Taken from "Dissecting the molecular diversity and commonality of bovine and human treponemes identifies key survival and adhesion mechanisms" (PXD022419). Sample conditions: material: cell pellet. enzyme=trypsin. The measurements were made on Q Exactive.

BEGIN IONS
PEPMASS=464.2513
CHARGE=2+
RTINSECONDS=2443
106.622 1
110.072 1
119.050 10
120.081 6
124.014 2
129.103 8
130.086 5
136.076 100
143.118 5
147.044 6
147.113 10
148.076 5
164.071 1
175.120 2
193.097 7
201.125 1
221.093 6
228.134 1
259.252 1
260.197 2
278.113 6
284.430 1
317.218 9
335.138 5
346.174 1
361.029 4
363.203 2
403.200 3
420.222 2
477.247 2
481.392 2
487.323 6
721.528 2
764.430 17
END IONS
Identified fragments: 129.103: y1-H2O; 130.086: y1-NH3; 136.076: imm. Y; 147.113: y1; 193.097: a2; 221.093: b2; 228.134: int GIG; 260.197: y2; 278.113: b3; 317.218: y3; 335.138: int GGYG; 487.323: y5; 764.430: y8
Best candidate: YGGYGIGIK
Match probability: 99%
PTMs: none | Formula: C44H66N10O12 | Precursor mass error: +2.0 ppm | Share of listed intensity explained: 75% | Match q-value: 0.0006 | Source protein: Bacterial surface antigen (D15) domain-containing protein (HMPREF9195_01958, A0AA87NLP9) | Neutral mass: 926.488 Da | Order not shown by the fragments: G5-I6